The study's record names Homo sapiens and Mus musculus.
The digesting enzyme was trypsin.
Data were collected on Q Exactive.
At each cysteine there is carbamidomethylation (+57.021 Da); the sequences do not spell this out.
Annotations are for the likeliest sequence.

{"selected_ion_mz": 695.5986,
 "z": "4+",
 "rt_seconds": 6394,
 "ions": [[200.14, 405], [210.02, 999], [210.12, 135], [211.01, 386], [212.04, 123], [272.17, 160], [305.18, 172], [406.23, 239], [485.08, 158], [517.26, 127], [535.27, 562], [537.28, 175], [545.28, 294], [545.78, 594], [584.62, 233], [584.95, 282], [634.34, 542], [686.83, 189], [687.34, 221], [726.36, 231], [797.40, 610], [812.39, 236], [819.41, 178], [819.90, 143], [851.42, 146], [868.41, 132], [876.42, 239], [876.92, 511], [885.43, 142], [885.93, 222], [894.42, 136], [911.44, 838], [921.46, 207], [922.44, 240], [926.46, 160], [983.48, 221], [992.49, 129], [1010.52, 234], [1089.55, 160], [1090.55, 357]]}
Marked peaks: y8 = 911.44; y7 = 797.40; y5 = 535.27; y6 = 634.34; b15-NH3^2 = 876.92; a2 = 200.14; b15-H2O^2 = 876.42; y4 = 406.23; y9 = 1010.52; b13-H2O^2 = 726.36; b15^2 M+1 = 885.93; b17-NH3^2 = 983.48; b14-H2O^2 = 819.41; y3 = 305.18; b16-NH3^2 = 926.46; y22^3 = 851.42; b15^2 = 885.43; y8-NH3 = 894.42; b2-H2O = 210.12; y5-H2O = 517.26
Proposed peptide: QVSVEEAKNRAEQWNVNYVETSAK
Confidence in the match: 0.90
Mass error: +2.9 ppm | Explained intensity: 53% | Bonds covered: 8 of 23 | Protein: Ras-related protein Ral-A (RALA, P11233) | Measured neutral mass: 2778.365 Da